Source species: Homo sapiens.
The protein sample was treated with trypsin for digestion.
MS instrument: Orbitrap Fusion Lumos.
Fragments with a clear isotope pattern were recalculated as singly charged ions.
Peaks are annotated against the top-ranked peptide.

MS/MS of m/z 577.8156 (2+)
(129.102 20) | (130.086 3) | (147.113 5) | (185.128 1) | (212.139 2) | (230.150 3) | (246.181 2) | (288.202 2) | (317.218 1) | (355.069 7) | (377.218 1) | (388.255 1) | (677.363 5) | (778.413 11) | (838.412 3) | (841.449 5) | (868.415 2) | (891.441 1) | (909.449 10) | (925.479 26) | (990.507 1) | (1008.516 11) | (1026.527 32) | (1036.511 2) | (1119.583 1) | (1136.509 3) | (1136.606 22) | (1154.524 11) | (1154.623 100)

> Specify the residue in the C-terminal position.
Lysine, symbol K.

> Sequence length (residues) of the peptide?
It has 11 residues.

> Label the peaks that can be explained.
[(147.113, "y1"), (246.181, "y2"), (317.218, "y3"), (388.255, "y4"), (677.363, "y7"), (778.413, "y8"), (925.479, "y9"), (1026.527, "y10"), (230.150, "b2"), (377.218, "b3"), (838.412, "b8"), (909.449, "b9"), (1008.516, "b10"), (129.102, "y1-H2O"), (130.086, "y1-NH3"), (212.139, "b2-H2O"), (891.441, "b9-H2O"), (990.507, "b10-H2O"), (1154.623, "precursor")]

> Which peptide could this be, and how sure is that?
1. KTFTTGMAAVK (0.99)

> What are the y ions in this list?
y1, y2, y3, y4, y7, y8, y9 and y10.